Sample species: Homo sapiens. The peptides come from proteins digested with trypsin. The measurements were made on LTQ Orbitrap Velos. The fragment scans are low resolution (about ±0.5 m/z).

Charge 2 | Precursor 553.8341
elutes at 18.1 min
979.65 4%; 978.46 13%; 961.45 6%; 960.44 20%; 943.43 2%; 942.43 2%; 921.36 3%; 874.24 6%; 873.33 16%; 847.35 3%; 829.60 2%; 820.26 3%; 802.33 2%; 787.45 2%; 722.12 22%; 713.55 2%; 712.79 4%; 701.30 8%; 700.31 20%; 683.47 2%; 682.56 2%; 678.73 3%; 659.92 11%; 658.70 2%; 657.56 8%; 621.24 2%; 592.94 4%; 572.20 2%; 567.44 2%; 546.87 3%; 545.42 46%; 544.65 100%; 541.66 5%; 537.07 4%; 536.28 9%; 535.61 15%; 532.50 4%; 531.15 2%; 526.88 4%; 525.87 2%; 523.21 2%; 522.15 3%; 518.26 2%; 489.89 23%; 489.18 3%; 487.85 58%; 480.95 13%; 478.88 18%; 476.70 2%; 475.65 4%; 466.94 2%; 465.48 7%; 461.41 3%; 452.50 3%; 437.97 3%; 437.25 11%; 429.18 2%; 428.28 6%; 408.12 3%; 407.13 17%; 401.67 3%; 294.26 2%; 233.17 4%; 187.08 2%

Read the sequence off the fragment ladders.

Charge 2+ and m/z 553.8341 put the neutral mass of the precursor at 1105.654 Da.

Here is the y series, read from the C-terminus and starting from water plus a proton (19.018):
y ion 407.13: +388.11 = an unresolved gap
y ion 522.15: +115.02 = D
y ion 621.24: +99.09 = V
y ion 820.26: +199.02 = a gap consistent with A + K/Q
y ion 921.36: +101.10 = T
y ion 978.46: +57.10 = G
Subtracting the last y ion from MH+: 128.20 = K/Q

b-ion series, N-terminus onward, starting at 1.007 (a proton):
b ion 700.31: +699.30 = an unresolved gap
b ion 847.35: +147.04 = F
b ion 960.44: +113.09 = L/I
Subtracting water and the last b ion from MH+: 128.21 = K/Q

These singly charged ions give only part of the sequence: (K/Q)GT{199.02}VDFL(K/Q). Each L may be isoleucine.

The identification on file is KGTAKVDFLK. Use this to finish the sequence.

- AK: calculated 199.132, observed 199.02
The peptide's calculated mass is 1105.650 Da.

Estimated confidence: 0.99
Fragment ions:
544.65: precursor-H2O^2+
489.89: y9^2+
700.31: b7
960.44: b9
407.13: y3
480.95: b9^2+ or y9-H2O^2+
978.46: y9
701.30: b7 isotope
979.65: y9 isotope
522.15: y4
921.36: y8
408.12: y3 isotope
820.26: y7
847.35: b8
942.43: b9-H2O
621.24: y5
802.33: y7-H2O